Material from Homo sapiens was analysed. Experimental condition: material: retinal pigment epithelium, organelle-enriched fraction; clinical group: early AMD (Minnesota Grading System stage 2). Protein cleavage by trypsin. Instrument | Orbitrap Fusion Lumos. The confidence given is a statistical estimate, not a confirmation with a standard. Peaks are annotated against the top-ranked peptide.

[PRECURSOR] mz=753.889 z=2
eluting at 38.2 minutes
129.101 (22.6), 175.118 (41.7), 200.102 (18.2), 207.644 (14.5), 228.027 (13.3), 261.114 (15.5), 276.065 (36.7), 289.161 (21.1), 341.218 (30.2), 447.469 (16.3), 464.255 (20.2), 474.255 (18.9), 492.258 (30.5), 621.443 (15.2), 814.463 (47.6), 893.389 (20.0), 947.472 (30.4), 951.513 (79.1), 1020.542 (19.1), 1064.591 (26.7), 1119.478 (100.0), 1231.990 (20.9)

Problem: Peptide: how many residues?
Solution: 13 residues in total.

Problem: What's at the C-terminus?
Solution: The residue is arginine (R).

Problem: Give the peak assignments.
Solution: y1 (175.12), y2 (289.16), y8 (951.51), y9 (1064.59), b2 (200.10), int. LNL (341.22)

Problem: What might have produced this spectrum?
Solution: AQDQLHNALNLNR
Est. probability: 99%

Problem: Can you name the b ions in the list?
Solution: b2.

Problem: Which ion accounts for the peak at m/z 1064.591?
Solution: Identity of m/z 1064.591: y9 - the last 9 residues (LHNALNLNR), charge 1+.